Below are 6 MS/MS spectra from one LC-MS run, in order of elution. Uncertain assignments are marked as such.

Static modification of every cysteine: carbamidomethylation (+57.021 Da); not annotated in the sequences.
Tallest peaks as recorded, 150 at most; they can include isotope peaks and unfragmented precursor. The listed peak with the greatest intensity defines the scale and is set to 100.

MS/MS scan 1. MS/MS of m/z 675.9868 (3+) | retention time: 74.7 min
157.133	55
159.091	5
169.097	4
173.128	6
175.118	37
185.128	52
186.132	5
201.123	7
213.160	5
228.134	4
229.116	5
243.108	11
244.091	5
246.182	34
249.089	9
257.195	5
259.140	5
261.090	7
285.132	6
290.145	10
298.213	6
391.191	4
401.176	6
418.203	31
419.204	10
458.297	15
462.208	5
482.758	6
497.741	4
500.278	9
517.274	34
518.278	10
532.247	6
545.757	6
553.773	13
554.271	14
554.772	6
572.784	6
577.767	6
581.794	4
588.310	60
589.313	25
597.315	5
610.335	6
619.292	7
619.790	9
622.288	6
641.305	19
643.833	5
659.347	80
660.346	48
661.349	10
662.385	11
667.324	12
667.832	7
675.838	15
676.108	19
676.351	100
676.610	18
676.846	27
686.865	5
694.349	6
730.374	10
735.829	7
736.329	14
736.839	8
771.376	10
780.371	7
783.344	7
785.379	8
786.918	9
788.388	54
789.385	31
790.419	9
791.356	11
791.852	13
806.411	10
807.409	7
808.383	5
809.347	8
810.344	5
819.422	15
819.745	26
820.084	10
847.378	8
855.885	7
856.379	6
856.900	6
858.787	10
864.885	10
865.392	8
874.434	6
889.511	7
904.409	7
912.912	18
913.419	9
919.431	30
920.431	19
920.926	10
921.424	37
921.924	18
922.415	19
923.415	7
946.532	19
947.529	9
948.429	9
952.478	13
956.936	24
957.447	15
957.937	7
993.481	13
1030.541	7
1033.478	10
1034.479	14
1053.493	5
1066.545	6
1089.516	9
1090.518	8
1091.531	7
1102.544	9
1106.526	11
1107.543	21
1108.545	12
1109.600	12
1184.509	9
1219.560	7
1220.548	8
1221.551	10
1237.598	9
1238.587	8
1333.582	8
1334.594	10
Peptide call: LALEQHN[Deamidated]WNMEAAVQDR, moderate, 75% / LALEQ[Deamidated]HNWNMEAAVQDR, very weak, 15% / other, very weak, 10%
Neutral mass: 2024.939 Da
Fragment ions (first sequence): 157.133 a2, 159.091 imm(W), 175.118 y1, 185.128 b2, 186.132 b2 isotope, 228.134 internal-VQ, 244.091 internal-QD, 259.140 y4^2, 261.090 internal-ME, 290.145 y2, 298.213 b3, 401.176 y3-NH3, 418.203 y3, 419.204 y3 isotope, 517.274 y4, 518.278 y4 isotope, 545.757 b9-NH3^2, 554.271 b9^2, 554.772 b9^2 isotope, 588.310 y5, 589.313 y5 isotope, 619.790 b10^2, 659.347 y6, 660.346 y6 isotope, 661.349 y6 2nd isotope, 736.329 y12^2, 771.376 y7-NH3, 788.388 y7, 789.385 y7 isotope, 791.356 y13-H2O^2, 791.852 y13-NH3^2, 855.885 y14-H2O^2, 856.379 y14-H2O^2 isotope, 864.885 y14^2, 865.392 y14^2 isotope, 912.912 y15-NH3^2, 913.419 y15-NH3^2 isotope, 919.431 y8, 920.431 y8 isotope, 921.424 y15^2, 921.924 y15^2 isotope, 948.429 y16-NH3^2, 956.936 y16^2, 957.447 y16^2 isotope, 993.481 b8, 1033.478 y9, 1089.516 b9-H2O, 1090.518 b9-H2O isotope, 1091.531 b9-H2O 2nd isotope, 1107.543 b9, 1108.545 b9 isotope, 1219.560 y10, 1220.548 b10-H2O, 1221.551 b10-NH3, 1334.594 y11

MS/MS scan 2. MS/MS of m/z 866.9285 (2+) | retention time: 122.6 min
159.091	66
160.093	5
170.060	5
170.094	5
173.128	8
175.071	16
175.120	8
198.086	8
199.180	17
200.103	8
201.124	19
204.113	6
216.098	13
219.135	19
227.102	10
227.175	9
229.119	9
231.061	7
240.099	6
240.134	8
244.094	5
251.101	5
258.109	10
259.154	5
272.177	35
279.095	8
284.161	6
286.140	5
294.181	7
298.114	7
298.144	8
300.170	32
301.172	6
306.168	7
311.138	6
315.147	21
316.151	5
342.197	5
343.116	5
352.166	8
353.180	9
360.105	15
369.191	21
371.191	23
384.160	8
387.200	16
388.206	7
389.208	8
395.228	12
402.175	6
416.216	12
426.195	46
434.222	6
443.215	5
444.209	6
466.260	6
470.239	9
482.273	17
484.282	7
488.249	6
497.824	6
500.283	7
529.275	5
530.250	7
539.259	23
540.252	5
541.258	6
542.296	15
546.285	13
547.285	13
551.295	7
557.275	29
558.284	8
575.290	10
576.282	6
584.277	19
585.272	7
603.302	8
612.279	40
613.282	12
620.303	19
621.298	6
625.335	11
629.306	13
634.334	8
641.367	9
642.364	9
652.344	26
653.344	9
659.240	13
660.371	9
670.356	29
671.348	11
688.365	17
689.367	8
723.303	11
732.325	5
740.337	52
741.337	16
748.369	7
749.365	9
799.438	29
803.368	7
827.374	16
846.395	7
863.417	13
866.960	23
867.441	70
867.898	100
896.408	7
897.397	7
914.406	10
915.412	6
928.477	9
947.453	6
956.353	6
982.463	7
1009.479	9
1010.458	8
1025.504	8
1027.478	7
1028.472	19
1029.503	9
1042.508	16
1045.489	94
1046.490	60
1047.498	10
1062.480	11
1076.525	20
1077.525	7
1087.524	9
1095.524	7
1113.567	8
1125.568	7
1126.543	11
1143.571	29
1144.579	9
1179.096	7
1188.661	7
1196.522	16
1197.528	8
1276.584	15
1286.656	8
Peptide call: WLSTSIPEAQWQSSL, very strong, 99%
Theoretical neutral mass: 1731.8468 Da
Matched intensity: 40%
Taxon: Cricetulus griseus
Neutral mass: 1731.842 Da
Termini: one end was not made by the enzyme
Residues the ladder does not order: W1-L2, P7-A9, S14-L15
Fragment ions: 159.091 imm(W), 160.093 imm(W) isotope, 201.124 y2-H2O, 219.135 y2, 272.177 a2, 300.170 b2, 301.172 b2 isotope, 306.168 y3, 369.191 b3-H2O, 387.200 b3, 388.206 b3 isotope, 402.175 internal-WQS, 416.216 y4-H2O, 426.195 internal-PEAQ, 434.222 y4, 470.239 b4-H2O, 488.249 b4, 547.285 a5, 557.275 b5-H2O, 558.284 b5-H2O isotope, 575.290 b5, 612.279 internal-PEAQW, 613.282 internal-PEAQW isotope, 620.303 y5, 660.371 a6, 670.356 b6-H2O, 688.365 b6, 689.367 b6 isotope, 740.337 internal-PEAQWQ, 741.337 internal-PEAQWQ isotope, 748.369 y6, 1027.478 y9-H2O, 1028.472 y9-NH3, 1045.489 y9, 1046.490 y9 isotope, 1047.498 y9 2nd isotope, 1113.567 b10

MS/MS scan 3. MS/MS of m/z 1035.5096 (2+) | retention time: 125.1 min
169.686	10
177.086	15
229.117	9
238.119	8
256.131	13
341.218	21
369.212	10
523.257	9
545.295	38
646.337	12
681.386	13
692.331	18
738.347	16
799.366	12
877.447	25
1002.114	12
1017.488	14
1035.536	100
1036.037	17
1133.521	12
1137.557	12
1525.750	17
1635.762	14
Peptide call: DILKEMFPYEASTPTGISA, strong, 90%
Theoretical neutral mass: 2069.0027 Da
Matched intensity: 28%
Neutral mass: 2069.005 Da
Termini: one end was not made by the enzyme
Residues the ladder does not order: D1-I2, L3-F7, P8-Y9, E10-S12, P14-I17, S18-A19
Fragment ions: 177.086 y2, 229.117 b2, 369.212 internal-PTGI, 545.295 y6, 646.337 y7, 877.447 b7, 1137.557 b9

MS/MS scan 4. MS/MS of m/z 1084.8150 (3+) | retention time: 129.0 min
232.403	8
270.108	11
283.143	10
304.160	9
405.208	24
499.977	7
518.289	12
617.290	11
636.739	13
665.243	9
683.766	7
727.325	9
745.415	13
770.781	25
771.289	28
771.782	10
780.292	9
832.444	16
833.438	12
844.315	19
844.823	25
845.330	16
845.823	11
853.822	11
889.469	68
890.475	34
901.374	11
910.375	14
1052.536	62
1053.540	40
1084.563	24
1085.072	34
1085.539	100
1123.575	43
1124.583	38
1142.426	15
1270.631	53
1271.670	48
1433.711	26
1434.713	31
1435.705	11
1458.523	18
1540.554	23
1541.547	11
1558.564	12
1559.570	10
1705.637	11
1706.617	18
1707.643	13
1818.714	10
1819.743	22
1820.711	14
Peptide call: unassigned
Neutral mass: 3251.423 Da

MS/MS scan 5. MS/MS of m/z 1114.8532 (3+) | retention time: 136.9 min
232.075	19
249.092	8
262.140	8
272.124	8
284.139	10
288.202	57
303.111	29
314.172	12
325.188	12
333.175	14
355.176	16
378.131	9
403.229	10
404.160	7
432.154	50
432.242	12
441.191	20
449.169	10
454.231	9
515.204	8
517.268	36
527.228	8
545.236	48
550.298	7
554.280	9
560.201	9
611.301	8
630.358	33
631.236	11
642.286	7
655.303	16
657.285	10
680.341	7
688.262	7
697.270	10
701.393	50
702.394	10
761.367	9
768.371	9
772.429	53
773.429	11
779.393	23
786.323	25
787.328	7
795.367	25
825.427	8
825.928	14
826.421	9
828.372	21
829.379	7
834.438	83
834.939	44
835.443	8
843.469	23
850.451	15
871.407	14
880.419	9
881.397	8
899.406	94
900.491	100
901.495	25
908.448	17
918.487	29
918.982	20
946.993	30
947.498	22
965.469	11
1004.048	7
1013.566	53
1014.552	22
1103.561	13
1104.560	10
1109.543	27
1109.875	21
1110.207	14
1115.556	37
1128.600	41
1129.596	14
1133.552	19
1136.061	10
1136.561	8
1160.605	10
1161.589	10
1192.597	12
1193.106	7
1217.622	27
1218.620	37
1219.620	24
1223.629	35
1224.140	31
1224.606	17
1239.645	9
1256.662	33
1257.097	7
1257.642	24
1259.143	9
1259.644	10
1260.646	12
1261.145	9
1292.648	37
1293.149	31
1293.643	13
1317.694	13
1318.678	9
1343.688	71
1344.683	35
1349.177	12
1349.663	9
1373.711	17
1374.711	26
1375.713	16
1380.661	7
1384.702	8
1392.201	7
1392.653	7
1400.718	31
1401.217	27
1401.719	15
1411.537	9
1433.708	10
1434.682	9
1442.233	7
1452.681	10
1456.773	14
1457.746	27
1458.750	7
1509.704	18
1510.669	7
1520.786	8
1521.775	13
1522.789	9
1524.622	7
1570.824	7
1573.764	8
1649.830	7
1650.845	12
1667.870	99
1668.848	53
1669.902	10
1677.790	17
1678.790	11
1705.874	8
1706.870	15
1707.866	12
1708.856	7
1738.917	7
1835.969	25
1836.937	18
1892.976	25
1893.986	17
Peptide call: M[Oxidation]TEAQEDGQSTSELIGQFGVGFYSAFLVADK as its M+1 isotope, moderate, 80% / other, very weak, 20%
Neutral mass: 3341.538 Da (M+1 peak)
Fragment ions: 249.092 b2, 262.140 y2, 333.175 y3, 378.131 b3, 432.242 y4, 449.169 b4, 560.201 b5-NH3, 688.262 b6-H2O, 850.451 y8, 1160.605 y10, 1217.622 y11, 1218.620 y11 isotope, 1219.620 y11 2nd isotope, 1223.629 y23-H2O^2, 1224.140 y23-H2O^2 isotope, 1373.711 y13, 1374.711 y13 isotope, 1375.713 y13 2nd isotope, 1520.786 y14, 1705.874 y16, 1706.870 y16 isotope, 1707.866 y16 2nd isotope, 1708.856 y16 3rd isotope

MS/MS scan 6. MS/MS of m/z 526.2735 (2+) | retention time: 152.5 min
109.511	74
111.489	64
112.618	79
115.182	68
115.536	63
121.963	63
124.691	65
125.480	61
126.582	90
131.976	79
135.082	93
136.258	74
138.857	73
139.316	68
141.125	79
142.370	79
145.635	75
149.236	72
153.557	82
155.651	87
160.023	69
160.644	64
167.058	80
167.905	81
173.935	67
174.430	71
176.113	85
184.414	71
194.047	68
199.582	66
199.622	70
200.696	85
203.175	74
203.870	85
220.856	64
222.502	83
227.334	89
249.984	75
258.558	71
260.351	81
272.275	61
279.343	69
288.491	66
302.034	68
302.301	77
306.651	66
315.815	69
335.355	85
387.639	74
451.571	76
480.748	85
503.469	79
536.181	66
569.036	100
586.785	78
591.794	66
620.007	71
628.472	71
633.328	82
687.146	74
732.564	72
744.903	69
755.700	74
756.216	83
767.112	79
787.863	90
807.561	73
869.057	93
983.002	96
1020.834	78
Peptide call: none found
Neutral mass: 1050.532 Da

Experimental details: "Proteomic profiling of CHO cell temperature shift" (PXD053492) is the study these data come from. The sample was sourced from Cricetulus griseus. Cells were lysed in RIPA buffer with sonication, then digested with trypsin by semi-automated SP3. Peptides were separated by nano C18 reversed-phase LC with a 150 min gradient and analysed by Orbitrap DDA (top 20 HCD) in positive mode. The sample: strain: CHO-K1 (monoclonal antibody producing); material: cells; medium: SFM-II; treatment: 37 °C (no shift). Peptides were produced with trypsin as the protease. Instrument used: Orbitrap Eclipse. Fragmentation used: HCD.